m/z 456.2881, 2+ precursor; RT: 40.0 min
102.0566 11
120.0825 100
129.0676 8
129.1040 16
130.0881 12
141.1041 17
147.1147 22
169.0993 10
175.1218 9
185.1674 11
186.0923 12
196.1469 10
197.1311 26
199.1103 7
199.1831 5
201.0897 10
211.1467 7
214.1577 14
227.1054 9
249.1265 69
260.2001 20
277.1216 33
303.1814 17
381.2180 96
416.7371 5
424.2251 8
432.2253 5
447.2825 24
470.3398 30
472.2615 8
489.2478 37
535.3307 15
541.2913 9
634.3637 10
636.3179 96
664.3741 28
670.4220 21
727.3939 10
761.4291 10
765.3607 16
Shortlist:
- QIAEPIIK (99%)
Chemical formula: C42H74N10O12
Monoisotopic mass: 910.5488 Da
Precursor error: +14.1 ppm
Bonds covered: 4 of 7
Measured neutral mass: 910.562 Da
Order not shown by the fragments: Q1-I2, A3-E4, P5-I6
Peak assignments:
102.0566 11 unknown
120.0825 100 unknown
129.0676 8 unknown
129.1040 16 unknown
130.0881 12 y1-NH3
141.1041 17 unknown
147.1147 22 y1
169.0993 10 unknown
175.1218 9 unknown
185.1674 11 unknown
186.0923 12 unknown
196.1469 10 unknown
197.1311 26 unknown
199.1103 7 unknown
199.1831 5 unknown
201.0897 10 unknown
211.1467 7 unknown
214.1577 14 a2
227.1054 9 unknown
249.1265 69 unknown
260.2001 20 y2
277.1216 33 unknown
303.1814 17 unknown
381.2180 96 unknown
416.7371 5 unknown
424.2251 8 b4-H2O
432.2253 5 unknown
447.2825 24 precursor-H2O++
470.3398 30 y4
472.2615 8 unknown
489.2478 37 unknown
535.3307 15 unknown
541.2913 9 unknown
634.3637 10 b6-H2O
636.3179 96 unknown
664.3741 28 unknown
670.4220 21 y6
727.3939 10 unknown
761.4291 10 unknown
765.3607 16 unknown

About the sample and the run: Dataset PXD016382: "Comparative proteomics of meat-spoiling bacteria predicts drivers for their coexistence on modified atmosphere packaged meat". Sample details: material: bacterial cells; medium: meat simulation medium; time: exponential growth phase. The protease here was trypsin. Instrument: Q Exactive HF-X, HCD.